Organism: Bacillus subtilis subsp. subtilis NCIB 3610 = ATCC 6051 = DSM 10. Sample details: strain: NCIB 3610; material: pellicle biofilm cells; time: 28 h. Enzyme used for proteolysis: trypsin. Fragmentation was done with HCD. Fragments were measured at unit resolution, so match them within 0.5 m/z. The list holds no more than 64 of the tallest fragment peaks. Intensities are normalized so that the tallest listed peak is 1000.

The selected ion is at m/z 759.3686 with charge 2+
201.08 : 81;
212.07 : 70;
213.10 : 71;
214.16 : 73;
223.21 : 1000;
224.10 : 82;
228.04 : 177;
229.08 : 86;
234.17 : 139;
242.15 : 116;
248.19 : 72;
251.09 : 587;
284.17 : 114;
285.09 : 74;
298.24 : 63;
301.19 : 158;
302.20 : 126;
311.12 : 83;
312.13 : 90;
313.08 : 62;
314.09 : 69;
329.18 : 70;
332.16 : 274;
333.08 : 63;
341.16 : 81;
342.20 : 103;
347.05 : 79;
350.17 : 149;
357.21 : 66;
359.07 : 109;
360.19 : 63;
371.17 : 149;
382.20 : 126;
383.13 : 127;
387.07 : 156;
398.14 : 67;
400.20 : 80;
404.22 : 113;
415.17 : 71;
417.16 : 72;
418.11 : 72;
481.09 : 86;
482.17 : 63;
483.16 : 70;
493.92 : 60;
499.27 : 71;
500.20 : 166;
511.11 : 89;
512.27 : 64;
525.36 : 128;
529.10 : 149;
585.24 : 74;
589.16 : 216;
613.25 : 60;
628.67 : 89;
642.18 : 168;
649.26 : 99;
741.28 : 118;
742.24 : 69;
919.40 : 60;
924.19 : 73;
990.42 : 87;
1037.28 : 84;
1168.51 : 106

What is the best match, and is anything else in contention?
HIVMLC(cam)DMNGLSK (99%)

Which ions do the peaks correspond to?
223.21 (a2), 234.17 (y2), 251.09 (b2), 329.18 (y3-18), 332.16 (b3-18), 347.05 (y3), 350.17 (b3), 383.13 (y7^2+), 404.22 (y4), 481.09 (b4), 500.20 (y5-18), 649.26 (y6), 1168.51 (y10)